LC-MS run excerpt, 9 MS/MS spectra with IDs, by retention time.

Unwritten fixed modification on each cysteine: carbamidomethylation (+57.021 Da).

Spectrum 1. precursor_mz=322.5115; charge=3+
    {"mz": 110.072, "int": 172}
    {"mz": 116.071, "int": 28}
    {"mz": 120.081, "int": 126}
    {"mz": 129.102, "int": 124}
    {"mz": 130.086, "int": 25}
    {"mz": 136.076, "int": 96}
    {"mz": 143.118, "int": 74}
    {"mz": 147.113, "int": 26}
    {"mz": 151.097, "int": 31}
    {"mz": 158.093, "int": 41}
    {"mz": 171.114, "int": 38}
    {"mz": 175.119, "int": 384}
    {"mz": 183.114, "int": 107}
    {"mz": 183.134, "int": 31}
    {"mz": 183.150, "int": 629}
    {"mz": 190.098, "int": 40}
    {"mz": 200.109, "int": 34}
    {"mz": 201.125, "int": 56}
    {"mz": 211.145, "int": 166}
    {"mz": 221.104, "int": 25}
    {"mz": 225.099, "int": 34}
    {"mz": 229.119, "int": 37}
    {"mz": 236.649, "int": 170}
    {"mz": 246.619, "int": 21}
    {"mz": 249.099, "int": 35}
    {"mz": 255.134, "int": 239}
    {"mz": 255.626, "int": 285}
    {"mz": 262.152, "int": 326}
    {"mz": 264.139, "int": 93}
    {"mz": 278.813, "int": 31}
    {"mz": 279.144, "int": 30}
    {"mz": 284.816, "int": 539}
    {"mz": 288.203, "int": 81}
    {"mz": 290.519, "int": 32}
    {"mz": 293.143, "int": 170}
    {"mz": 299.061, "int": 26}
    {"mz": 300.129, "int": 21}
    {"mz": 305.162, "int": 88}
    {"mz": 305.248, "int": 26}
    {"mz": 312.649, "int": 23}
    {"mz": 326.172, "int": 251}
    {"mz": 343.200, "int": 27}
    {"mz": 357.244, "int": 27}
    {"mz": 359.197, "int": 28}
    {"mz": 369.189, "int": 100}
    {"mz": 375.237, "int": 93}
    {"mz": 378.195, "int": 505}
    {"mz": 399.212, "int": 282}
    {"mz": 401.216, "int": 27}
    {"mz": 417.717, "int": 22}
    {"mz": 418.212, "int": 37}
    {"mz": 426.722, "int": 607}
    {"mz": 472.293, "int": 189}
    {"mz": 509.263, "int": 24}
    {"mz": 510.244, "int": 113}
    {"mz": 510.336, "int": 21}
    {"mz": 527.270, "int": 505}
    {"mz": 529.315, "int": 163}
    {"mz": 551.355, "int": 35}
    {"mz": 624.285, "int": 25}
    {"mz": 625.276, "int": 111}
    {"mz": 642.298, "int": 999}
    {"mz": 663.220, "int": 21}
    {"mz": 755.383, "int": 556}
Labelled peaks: 642.298 is y5 | 183.150 is a2 | 426.722 is y7(2+) | 755.383 is y6 | 284.816 is y7(3+) | 378.195 is y6(2+) | 527.270 is y4 | 175.119 is y1 | 262.152 is y2 | 255.626 is y4-NH3(2+) | 399.212 is y3 | 326.172 is internal PLD | 255.134 is y4-H2O(2+) | 110.072 is Imm-H | 211.145 is b2 | 510.244 is y4-NH3 | 625.276 is y5-NH3 | 369.189 is y6-H2O(2+) | 264.139 is y4(2+) | 201.125 is internal LD-CO | 158.093 is y1-NH3 | 418.212 is y7-NH3(2+) | 229.119 is internal LD | 225.099 is internal HS | 200.109 is y3(2+) | 624.285 is y5-H2O | 509.263 is y4-H2O | 312.649 is y5-H2O(2+) | 417.717 is y7-H2O(2+)
Ranked matches:
- LPLDQHSR, almost certain, 99%
Species: Homo sapiens
Neutral mass: 964.513 Da
Residues whose order the peaks leave open: none

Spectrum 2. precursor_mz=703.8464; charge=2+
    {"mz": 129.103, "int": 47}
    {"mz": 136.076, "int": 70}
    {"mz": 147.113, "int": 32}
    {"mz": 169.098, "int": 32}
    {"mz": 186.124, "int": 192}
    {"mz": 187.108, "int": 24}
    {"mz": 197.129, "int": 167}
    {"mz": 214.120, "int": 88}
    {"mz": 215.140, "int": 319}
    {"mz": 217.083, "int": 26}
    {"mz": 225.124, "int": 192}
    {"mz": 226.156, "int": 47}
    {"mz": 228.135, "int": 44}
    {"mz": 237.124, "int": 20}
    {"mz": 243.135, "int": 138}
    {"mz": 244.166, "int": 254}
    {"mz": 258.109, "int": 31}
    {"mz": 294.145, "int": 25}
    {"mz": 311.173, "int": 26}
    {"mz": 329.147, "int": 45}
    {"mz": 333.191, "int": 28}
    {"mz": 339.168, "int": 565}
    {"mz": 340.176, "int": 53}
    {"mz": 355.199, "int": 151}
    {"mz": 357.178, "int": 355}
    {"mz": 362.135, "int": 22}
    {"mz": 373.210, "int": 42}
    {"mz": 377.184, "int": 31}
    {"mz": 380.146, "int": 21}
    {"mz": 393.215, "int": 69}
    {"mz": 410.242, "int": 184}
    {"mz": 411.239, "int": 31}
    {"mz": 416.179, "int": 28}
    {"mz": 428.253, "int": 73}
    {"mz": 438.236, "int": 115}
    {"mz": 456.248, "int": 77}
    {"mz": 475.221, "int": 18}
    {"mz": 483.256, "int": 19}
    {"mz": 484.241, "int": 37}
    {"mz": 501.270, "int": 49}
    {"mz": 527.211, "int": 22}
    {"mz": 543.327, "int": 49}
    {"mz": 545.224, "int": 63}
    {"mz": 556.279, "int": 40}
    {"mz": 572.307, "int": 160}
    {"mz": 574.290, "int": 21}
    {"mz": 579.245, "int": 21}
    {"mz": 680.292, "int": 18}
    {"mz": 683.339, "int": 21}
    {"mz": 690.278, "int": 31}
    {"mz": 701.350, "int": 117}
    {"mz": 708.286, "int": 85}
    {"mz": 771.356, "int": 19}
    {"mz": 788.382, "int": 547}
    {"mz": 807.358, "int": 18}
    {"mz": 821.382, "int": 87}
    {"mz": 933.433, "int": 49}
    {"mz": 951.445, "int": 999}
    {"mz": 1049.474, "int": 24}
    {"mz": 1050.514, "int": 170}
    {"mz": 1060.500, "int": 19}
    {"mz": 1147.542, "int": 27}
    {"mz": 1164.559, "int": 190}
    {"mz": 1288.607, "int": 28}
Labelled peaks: 951.445 is y8 | 339.168 is b3-H2O | 788.382 is y7 | 357.178 is b3 | 215.140 is a2 | 244.166 is y2 | 186.124 is internal NV-CO | 225.124 is b2-H2O | 1164.559 is y10 | 1050.514 is y9 | 572.307 is y5 | 355.199 is y3-H2O | 243.135 is b2 | 701.350 is y6 | 438.236 is b4-H2O | 214.120 is internal NV | 456.248 is b4 | 428.253 is a4 | 136.076 is Imm-Y | 501.270 is y4 | 933.433 is y8-H2O | 129.103 is y1-H2O | 226.156 is y2-H2O | 329.147 is internal EAQ | 228.135 is internal LN | 373.210 is y3 | 484.241 is y4-NH3 | 147.113 is y1 | 377.184 is internal NVY | 258.109 is internal QE | 416.179 is internal SEAQ | 217.083 is internal SE | 362.135 is internal YSE-H2O | 380.146 is internal YSE | 683.339 is y6-H2O | 483.256 is y4-H2O | 771.356 is y7-NH3
Ranked matches:
- ELNVYSEAQEPK, almost certain, 99%
Species: Homo sapiens
Neutral mass: 1405.678 Da
Residues whose order the peaks leave open: E1-L2

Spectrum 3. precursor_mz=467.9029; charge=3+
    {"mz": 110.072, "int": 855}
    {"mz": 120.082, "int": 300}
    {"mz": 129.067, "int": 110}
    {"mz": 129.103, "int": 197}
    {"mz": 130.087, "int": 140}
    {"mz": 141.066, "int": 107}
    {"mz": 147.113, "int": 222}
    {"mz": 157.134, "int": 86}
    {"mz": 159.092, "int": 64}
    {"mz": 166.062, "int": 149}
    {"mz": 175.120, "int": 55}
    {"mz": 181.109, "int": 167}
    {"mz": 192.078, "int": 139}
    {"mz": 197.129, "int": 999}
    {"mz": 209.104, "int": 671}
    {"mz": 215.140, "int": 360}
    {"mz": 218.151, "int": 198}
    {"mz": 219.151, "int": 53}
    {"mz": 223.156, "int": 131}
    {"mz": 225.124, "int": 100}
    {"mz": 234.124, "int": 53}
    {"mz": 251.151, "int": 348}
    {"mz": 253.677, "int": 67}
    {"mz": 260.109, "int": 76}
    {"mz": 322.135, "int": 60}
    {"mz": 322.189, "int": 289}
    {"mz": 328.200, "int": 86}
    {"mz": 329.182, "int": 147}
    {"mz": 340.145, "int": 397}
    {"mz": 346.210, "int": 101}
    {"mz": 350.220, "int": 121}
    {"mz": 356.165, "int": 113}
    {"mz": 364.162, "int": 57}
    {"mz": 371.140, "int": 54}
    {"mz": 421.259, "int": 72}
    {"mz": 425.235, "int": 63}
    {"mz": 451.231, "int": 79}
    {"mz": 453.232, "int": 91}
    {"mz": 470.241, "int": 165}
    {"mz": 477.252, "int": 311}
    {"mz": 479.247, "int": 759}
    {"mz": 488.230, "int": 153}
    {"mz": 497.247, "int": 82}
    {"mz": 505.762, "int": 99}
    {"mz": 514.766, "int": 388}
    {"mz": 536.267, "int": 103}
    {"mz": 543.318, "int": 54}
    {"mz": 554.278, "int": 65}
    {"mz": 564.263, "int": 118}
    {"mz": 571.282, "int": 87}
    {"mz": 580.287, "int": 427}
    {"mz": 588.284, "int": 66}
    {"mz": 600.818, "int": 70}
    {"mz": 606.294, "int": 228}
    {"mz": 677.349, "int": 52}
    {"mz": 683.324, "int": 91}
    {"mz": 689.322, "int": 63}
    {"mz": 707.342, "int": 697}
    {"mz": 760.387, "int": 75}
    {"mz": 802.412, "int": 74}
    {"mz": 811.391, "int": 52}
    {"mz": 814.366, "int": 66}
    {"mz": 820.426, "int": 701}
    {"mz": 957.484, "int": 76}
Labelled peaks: 110.072 is Imm-H | 479.247 is y8(2+) | 820.426 is y7 | 707.342 is y6 | 209.104 is internal AH | 580.287 is y10(2+) | 340.145 is internal MAH | 514.766 is y9(2+) | 215.140 is a2 | 251.151 is internal HL | 477.252 is y4 | 322.189 is internal AHL | 606.294 is y5 | 147.113 is y1 | 218.151 is y2 | 129.103 is y1-H2O | 181.109 is internal AH-CO | 470.241 is y8-H2O(2+) | 329.182 is y3-NH3 | 130.087 is y1-NH3 | 223.156 is internal HL-CO | 564.263 is b5-H2O | 356.165 is b3-H2O | 346.210 is y3 | 225.124 is b2-H2O | 505.762 is y9-H2O(2+) | 453.232 is internal LMAH | 571.282 is y10-H2O(2+) | 328.200 is y3-H2O | 957.484 is y8 | 260.109 is internal MQ | 802.412 is y7-H2O | 588.284 is y5-H2O | 677.349 is b6-H2O
Ranked matches:
- ELMAHLTEMQAK, almost certain, 99%
Species: Homo sapiens
Neutral mass: 1400.687 Da
Residues whose order the peaks leave open: E1-L2

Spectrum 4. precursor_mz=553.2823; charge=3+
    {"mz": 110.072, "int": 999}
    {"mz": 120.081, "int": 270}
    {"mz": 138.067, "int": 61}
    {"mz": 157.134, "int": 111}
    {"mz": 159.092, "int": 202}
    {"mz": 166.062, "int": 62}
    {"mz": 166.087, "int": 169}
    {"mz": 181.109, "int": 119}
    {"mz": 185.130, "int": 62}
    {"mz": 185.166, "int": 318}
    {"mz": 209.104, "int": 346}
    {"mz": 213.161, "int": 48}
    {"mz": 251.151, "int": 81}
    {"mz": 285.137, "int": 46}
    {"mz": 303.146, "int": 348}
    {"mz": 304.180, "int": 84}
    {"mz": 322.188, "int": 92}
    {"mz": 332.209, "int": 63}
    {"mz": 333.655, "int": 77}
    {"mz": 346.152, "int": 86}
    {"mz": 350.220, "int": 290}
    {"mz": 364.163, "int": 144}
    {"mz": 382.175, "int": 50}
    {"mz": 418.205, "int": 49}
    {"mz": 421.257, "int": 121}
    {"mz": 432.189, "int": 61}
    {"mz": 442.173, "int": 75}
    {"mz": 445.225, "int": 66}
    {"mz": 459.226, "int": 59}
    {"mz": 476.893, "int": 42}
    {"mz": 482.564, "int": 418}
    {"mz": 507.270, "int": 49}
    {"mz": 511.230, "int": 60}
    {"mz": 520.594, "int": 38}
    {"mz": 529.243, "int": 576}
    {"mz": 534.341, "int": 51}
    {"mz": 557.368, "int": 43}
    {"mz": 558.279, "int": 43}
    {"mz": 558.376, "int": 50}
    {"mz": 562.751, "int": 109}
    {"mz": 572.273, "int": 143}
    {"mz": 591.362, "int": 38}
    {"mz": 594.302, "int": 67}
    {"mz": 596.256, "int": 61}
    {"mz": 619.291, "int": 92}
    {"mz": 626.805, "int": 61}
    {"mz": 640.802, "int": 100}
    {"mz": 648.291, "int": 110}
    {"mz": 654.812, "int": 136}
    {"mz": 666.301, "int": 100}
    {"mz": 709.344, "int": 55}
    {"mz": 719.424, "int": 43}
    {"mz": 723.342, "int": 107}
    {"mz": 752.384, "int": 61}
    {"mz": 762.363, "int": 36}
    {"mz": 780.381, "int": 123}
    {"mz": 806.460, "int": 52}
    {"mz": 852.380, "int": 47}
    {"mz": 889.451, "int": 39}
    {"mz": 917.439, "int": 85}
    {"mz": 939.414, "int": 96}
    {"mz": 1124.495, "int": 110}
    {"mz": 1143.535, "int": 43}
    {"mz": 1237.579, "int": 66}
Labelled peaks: 110.072 is Imm-H | 529.243 is y4 | 482.564 is y12(3+) | 303.146 is y2 | 209.104 is internal HA | 185.166 is a2 | 350.220 is b3 | 120.081 is Imm-F | 159.092 is Imm-W | 166.087 is y1 | 364.163 is internal HPE | 654.812 is y11(2+) | 421.257 is b4 | 181.109 is internal HA-CO | 157.134 is internal AL-CO | 648.291 is y5-H2O | 1124.495 is y9 | 562.751 is y9(2+) | 723.342 is y12(2+) | 666.301 is y5 | 939.414 is y7 | 322.188 is internal IHA | 619.291 is y10(2+) | 346.152 is internal HPE-H2O | 251.151 is internal IH | 333.655 is y5(2+) | 1237.579 is y10 | 332.209 is b3-H2O | 185.130 is internal AL | 432.189 is y3 | 511.230 is y4-H2O | 806.460 is b8 | 534.341 is b5 | 213.161 is b2 | 852.380 is y6 | 285.137 is y2-H2O | 719.424 is b7 | 591.362 is b6
Ranked matches:
- VIHALGQSWHPEHF, almost certain, 99%
Species: Homo sapiens
Neutral mass: 1656.825 Da
Residues whose order the peaks leave open: V1-I2

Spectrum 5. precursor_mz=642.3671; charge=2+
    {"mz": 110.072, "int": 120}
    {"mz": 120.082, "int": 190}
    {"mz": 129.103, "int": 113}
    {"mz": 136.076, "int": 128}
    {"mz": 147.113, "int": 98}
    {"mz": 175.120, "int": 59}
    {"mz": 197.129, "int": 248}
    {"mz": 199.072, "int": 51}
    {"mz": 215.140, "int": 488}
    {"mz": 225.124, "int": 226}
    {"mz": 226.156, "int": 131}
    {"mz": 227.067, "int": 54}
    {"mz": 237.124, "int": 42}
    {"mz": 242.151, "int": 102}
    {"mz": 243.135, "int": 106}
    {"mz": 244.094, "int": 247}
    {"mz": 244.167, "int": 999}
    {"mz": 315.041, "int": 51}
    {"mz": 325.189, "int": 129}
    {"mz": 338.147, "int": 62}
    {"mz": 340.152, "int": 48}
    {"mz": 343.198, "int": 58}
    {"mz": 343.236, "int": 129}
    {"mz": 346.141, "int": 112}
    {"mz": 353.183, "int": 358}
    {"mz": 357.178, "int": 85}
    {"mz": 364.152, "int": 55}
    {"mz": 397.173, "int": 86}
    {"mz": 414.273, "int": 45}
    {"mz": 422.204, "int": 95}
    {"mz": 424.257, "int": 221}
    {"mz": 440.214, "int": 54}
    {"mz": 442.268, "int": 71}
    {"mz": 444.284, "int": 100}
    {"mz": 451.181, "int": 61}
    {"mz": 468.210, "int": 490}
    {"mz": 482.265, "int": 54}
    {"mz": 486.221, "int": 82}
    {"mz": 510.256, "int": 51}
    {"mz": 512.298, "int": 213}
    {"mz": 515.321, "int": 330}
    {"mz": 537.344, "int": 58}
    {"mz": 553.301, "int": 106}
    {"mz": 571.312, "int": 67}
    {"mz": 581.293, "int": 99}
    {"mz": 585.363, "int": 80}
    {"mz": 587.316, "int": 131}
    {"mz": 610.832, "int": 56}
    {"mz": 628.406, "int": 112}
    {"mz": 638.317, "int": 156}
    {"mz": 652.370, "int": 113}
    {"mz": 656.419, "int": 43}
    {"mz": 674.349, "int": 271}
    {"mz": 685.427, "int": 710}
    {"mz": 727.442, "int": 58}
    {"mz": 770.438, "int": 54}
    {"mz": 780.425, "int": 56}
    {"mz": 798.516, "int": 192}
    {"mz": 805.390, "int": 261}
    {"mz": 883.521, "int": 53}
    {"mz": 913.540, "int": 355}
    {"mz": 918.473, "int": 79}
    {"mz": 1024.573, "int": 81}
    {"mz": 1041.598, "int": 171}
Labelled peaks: 244.167 is y2 | 685.427 is y7 | 468.210 is b4-H2O | 215.140 is a2 | 353.183 is b3-H2O | 913.540 is y9 | 515.321 is y5 | 197.129 is internal VP | 244.094 is internal QD | 225.124 is b2-H2O | 512.298 is y10-H2O(2+) | 798.516 is y8 | 1041.598 is y10 | 638.317 is b6-H2O | 226.156 is y2-H2O | 343.236 is y3 | 129.103 is y1-H2O | 628.406 is y6 | 243.135 is b2 | 242.151 is internal LQ | 444.284 is y4 | 581.293 is b5-H2O | 147.113 is y1 | 357.178 is internal LQD | 486.221 is b4 | 1024.573 is y10-NH3 | 343.198 is a3
Ranked matches:
- ELQDLGIATVPK, almost certain, 99%
Species: Homo sapiens
Neutral mass: 1282.720 Da
Residues whose order the peaks leave open: E1-L2

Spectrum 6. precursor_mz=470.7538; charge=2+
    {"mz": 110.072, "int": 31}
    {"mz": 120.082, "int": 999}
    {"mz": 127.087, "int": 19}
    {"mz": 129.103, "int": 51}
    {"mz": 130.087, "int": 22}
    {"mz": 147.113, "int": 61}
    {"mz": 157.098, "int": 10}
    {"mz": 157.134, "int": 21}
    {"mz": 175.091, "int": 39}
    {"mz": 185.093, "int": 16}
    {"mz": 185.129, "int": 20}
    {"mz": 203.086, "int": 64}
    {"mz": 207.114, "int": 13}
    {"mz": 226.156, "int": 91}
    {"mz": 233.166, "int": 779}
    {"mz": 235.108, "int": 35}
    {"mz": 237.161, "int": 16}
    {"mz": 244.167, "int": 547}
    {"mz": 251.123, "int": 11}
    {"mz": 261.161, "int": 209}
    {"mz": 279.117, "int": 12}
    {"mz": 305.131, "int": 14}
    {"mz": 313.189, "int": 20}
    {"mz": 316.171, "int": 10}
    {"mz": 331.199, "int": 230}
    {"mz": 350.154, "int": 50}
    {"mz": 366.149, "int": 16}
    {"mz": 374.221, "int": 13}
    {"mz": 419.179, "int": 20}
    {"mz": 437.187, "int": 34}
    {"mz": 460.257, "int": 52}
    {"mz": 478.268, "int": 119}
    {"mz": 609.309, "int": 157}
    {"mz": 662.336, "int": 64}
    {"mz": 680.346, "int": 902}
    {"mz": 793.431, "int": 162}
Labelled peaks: 120.082 is Imm-F | 680.346 is y6 | 233.166 is a2 | 244.167 is y2 | 331.199 is y3 | 261.161 is b2 | 793.431 is y7 | 609.309 is y5 | 478.268 is y4 | 226.156 is y2-H2O | 662.336 is y6-H2O | 203.086 is internal AM | 147.113 is y1 | 460.257 is y4-H2O | 129.103 is y1-H2O | 350.154 is internal AMF | 175.091 is internal AM-CO | 235.108 is internal FS | 437.187 is internal AMFS | 130.087 is y1-NH3 | 157.134 is internal LA-CO | 313.189 is y3-H2O | 185.129 is internal LA | 185.093 is internal SP | 366.149 is internal MFS | 207.114 is internal FS-CO | 279.117 is internal MF | 251.123 is internal MF-CO | 316.171 is internal LAM | 157.098 is internal SP-CO
Ranked matches:
- FLAMFSPK, almost certain, 99%
Species: Homo sapiens
Neutral mass: 939.493 Da
Residues whose order the peaks leave open: none

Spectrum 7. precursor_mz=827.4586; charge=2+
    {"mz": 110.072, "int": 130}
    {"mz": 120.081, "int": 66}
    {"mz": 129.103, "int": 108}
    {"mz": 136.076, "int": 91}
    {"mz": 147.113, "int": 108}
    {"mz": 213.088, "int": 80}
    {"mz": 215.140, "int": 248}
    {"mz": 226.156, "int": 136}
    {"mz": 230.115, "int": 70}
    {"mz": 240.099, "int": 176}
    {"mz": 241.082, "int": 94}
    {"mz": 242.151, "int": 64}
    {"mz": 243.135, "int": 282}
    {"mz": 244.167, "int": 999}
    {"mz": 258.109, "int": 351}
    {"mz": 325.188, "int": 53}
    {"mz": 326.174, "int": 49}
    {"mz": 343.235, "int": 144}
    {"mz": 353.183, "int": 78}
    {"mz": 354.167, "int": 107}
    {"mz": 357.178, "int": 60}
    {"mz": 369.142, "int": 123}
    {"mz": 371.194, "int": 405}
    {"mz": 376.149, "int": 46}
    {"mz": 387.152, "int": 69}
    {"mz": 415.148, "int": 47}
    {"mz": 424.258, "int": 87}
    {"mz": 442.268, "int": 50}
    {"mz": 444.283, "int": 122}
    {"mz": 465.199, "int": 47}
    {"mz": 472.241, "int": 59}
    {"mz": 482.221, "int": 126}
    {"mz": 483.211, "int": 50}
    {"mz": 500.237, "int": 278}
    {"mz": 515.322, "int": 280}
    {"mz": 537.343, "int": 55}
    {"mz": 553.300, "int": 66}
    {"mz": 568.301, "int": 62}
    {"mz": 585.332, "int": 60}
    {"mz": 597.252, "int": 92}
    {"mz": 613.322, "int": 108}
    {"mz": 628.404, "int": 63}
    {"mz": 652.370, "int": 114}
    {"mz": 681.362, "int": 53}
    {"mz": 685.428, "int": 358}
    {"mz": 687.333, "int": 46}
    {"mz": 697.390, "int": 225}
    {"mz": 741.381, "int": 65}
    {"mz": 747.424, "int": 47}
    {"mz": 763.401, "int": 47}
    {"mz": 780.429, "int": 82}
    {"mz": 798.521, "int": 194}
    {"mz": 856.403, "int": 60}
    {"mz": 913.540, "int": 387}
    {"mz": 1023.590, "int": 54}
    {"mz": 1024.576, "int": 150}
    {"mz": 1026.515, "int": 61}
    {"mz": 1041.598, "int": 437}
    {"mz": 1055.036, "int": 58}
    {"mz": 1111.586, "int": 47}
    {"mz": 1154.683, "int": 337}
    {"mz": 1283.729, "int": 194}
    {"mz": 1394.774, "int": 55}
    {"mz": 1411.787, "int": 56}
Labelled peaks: 244.167 is y2 | 1041.598 is y10 | 371.194 is b3 | 913.540 is y9 | 685.428 is y7 | 258.109 is internal EQ | 1154.683 is y11 | 243.135 is b2 | 515.322 is y5 | 500.237 is b4 | 215.140 is a2 | 697.390 is y13-H2O(2+) | 1283.729 is y12 | 240.099 is internal EQ-H2O | 1024.576 is y10-NH3 | 343.235 is y3 | 226.156 is y2-H2O | 482.221 is b4-H2O | 369.142 is internal EQE-H2O | 444.283 is y4 | 613.322 is b5 | 129.103 is y1-H2O | 147.113 is y1 | 354.167 is b3-NH3 | 353.183 is b3-H2O | 230.115 is internal EQ-CO | 387.152 is internal EQE | 741.381 is b6 | 242.151 is internal LQ | 628.404 is y6 | 1026.515 is b9 | 856.403 is b7 | 357.178 is internal LQD | 472.241 is a4 | 1411.787 is y13 | 1023.590 is y10-H2O | 483.211 is b4-NH3
Ranked matches:
- LEQELQDLGIATVPK, almost certain, 99%
Species: Homo sapiens
Neutral mass: 1652.903 Da
Residues whose order the peaks leave open: L1-E2

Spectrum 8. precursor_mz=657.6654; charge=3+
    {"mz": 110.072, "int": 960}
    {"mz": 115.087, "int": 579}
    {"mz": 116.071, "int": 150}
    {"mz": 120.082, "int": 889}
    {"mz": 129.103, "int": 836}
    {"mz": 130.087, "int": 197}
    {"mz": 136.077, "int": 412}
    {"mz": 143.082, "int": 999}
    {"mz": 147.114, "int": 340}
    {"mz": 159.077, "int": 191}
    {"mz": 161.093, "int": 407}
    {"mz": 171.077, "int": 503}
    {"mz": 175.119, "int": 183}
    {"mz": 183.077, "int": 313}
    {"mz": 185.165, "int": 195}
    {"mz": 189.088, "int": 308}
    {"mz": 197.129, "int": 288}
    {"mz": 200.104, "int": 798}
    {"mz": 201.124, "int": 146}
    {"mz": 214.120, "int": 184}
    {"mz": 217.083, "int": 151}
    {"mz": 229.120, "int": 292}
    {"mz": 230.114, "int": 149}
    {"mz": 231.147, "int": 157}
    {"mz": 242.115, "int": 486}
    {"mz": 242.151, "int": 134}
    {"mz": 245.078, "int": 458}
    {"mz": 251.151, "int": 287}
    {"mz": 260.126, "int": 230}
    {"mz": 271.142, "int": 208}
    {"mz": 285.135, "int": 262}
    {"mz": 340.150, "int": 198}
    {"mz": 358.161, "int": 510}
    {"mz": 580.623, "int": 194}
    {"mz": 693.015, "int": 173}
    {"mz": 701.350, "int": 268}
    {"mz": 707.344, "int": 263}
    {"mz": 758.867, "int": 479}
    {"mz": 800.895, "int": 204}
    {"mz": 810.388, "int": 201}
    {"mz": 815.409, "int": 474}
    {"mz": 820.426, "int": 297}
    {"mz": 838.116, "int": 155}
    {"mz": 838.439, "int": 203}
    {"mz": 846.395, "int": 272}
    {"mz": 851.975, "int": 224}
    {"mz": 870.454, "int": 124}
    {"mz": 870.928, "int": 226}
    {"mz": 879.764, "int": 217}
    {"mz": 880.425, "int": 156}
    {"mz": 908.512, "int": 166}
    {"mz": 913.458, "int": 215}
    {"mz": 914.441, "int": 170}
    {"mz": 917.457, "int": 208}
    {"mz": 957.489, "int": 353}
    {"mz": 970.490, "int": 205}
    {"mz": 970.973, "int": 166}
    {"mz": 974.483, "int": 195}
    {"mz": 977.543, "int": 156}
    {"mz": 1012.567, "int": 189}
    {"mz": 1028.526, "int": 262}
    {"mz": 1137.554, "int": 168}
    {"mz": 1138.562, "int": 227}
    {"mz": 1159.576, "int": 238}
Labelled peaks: 143.082 is b2 | 110.072 is Imm-H | 129.103 is y1-H2O | 115.087 is a2 | 358.161 is internal LDE | 758.867 is y13(2+) | 815.409 is y14(2+) | 957.489 is y8 | 147.114 is y1 | 820.426 is y7 | 701.350 is y12(2+) | 707.344 is y6 | 1028.526 is y9 | 1159.576 is y10 | 870.928 is y15-NH3(2+) | 271.142 is internal AAQ | 340.150 is internal LDE-H2O | 130.087 is y1-NH3 | 214.120 is b3 | 201.124 is y2-NH3
Ranked matches:
- AAAQLDELMAHLTEMQAK, almost certain, 99%
Species: Homo sapiens
Neutral mass: 1969.974 Da
Residues whose order the peaks leave open: E7-L8, T13-A17

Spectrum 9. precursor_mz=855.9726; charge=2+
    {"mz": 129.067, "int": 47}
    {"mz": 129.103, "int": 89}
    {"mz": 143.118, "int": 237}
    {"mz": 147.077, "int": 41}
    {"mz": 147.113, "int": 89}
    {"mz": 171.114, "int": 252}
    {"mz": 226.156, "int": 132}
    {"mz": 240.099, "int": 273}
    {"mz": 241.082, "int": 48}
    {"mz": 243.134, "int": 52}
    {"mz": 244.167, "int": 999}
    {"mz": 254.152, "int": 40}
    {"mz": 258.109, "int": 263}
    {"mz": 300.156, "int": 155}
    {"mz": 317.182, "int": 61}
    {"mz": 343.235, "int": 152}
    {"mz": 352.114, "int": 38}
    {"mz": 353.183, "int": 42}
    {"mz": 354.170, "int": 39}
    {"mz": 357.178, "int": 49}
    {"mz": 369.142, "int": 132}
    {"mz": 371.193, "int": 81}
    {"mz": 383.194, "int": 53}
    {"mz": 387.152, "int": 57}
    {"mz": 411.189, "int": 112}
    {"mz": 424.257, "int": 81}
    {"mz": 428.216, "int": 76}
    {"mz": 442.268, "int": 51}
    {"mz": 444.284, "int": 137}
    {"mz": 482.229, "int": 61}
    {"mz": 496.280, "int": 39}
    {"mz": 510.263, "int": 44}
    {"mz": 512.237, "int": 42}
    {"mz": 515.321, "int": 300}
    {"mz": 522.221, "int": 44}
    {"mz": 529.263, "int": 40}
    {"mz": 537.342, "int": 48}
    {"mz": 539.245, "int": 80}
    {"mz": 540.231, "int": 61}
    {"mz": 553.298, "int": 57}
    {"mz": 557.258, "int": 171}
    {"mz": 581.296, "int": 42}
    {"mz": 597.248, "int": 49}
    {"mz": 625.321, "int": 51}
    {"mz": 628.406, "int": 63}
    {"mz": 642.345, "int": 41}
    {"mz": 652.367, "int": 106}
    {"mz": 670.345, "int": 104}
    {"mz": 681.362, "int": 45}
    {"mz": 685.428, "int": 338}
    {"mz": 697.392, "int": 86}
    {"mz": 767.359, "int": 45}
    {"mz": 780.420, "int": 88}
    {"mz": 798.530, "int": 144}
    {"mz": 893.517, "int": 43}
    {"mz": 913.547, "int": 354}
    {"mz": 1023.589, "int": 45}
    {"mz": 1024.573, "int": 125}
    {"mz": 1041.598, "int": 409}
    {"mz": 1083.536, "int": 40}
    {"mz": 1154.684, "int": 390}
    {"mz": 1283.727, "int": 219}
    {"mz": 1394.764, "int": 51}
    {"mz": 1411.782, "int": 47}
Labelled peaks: 244.167 is y2 | 1041.598 is y10 | 1154.684 is y11 | 913.547 is y9 | 685.428 is y7 | 515.321 is y5 | 240.099 is internal EQ-H2O | 258.109 is internal EQ | 171.114 is b2 | 143.118 is a2 | 1283.727 is y12 | 557.258 is b5 | 300.156 is b3 | 343.235 is y3 | 444.284 is y4 | 226.156 is y2-H2O | 369.142 is internal EQE-H2O | 1024.573 is y10-NH3 | 411.189 is b4-NH3 | 670.345 is b6 | 129.103 is y1-H2O | 147.113 is y1 | 697.392 is y13-H2O(2+) | 371.193 is internal LEQ | 539.245 is b5-H2O | 428.216 is b4 | 628.406 is y6 | 540.231 is b5-NH3 | 387.152 is internal EQE | 243.134 is internal LE | 1394.764 is y13-NH3 | 357.178 is internal LQD | 1411.782 is y13 | 1023.589 is y10-H2O | 353.183 is internal LEQ-H2O | 642.345 is a6 | 529.263 is a5 | 1083.536 is b10
Ranked matches:
- GLEQELQDLGIATVPK, almost certain, 99%
Species: Homo sapiens
Neutral mass: 1709.931 Da
Residues whose order the peaks leave open: G1-L2, D8-L9

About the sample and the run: The sample comes from Homo sapiens. The experiment used HCD for fragmentation.